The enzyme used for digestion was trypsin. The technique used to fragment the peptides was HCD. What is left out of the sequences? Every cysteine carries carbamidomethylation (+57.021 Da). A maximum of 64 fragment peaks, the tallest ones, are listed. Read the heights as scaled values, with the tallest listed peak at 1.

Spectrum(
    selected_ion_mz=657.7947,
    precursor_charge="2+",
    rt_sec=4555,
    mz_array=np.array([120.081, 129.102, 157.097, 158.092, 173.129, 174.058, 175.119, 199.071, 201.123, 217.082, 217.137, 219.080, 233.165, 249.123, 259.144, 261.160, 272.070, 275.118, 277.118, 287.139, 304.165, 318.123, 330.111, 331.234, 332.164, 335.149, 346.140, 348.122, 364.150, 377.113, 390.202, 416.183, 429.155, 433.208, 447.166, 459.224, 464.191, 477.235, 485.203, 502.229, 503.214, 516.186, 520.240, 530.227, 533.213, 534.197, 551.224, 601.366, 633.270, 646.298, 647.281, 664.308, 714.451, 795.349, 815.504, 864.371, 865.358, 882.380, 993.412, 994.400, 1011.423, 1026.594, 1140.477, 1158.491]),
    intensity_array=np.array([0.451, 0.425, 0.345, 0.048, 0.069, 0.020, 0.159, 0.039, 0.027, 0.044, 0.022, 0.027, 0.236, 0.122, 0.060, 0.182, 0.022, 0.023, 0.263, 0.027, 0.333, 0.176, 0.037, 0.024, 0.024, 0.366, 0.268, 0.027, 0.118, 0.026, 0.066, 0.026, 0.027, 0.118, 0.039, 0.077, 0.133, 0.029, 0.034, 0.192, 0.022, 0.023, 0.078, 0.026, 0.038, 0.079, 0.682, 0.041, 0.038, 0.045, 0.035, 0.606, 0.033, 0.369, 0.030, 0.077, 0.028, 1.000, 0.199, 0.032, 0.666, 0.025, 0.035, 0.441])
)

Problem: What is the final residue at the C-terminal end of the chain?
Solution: The residue is arginine (R).

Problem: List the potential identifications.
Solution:
1. (+43.01)-LFESMLSECR (prob. 0.99)

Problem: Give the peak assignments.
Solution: immonium F (120.08), a1 (129.10), b1 (157.10), y1-NH3 (158.09), internal-LS-CO (173.13), y1 (175.12), internal-ES-H2O (199.07), internal-LS (201.12), internal-ES (217.08), internal-SM (219.08), internal-FE-CO (249.12), internal-FE (277.12), b2 (304.17), y2-NH3 (318.12), internal-ESM-H2O (330.11), internal-SML (332.16), y2 (335.15), internal-FES-H2O (346.14), internal-ESM (348.12), internal-FES (364.15), internal-SEC (377.11), b3 (433.21), y3-NH3 (447.17), y3 (464.19), b4-H2O (502.23), b4 (520.24), y4-H2O (533.21), y4-NH3 (534.20), y4 (551.22), b5-H2O (633.27), y5-H2O (646.30), y5-NH3 (647.28), y5 (664.31), y6 (795.35), y7-H2O (864.37), y7-NH3 (865.36), y7 (882.38), y8-H2O (993.41), y8-NH3 (994.40), y8 (1011.42), b9 (1140.48), y9 (1158.49)

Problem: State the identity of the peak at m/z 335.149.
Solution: That's y2 at m/z 335.149, in other words the last 2 residues (CR), charge 1+.

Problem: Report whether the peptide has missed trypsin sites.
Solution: No.